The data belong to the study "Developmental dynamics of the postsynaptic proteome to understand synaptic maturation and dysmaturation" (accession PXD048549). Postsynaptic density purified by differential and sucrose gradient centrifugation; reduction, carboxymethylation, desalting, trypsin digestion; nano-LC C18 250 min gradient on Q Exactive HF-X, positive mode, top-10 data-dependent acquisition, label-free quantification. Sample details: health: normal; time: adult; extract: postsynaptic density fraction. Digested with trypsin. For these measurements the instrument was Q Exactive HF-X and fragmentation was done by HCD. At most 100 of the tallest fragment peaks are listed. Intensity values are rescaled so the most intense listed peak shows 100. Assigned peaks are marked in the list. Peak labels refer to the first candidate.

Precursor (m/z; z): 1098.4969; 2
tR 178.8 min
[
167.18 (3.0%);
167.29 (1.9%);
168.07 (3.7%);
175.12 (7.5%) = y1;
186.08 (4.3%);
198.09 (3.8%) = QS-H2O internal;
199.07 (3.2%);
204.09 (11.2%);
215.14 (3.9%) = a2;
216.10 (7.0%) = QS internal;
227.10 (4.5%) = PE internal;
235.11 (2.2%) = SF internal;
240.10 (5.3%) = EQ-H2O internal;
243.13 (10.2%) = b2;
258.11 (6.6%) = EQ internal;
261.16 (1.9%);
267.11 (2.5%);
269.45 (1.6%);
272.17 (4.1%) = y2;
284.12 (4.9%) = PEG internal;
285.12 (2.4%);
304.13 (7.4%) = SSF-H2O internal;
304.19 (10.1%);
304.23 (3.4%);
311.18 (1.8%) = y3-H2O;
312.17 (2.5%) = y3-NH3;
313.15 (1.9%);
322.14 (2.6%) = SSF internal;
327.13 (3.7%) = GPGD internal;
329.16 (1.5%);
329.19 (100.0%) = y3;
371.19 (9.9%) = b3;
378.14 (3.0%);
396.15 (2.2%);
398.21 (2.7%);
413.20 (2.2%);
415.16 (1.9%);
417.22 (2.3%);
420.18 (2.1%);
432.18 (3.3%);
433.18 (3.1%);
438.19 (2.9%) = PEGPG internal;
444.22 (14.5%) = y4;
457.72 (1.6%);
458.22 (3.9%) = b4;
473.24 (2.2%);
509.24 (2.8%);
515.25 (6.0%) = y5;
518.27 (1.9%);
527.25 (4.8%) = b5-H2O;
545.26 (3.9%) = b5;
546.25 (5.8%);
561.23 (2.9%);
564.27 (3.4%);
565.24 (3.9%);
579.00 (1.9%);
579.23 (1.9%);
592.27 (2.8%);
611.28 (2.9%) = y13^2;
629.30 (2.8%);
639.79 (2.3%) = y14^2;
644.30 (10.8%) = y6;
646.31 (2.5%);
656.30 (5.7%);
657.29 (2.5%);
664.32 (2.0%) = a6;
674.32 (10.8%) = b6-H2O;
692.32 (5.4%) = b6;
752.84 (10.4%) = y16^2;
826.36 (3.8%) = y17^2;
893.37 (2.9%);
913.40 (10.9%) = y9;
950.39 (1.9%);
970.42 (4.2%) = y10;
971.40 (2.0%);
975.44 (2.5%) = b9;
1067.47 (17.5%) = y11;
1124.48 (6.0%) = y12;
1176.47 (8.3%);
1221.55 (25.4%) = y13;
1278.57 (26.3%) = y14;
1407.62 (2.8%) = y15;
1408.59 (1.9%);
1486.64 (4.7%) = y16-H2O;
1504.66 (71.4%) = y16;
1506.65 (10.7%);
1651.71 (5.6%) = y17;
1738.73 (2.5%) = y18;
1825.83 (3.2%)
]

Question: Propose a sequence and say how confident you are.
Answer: LEQSSFPEGPGPGPGDEAN(+0.98)GPR
Posterior probability: 99%
Runners-up: none

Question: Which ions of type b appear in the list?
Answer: b2, b3, b4, b5, b6 and b9.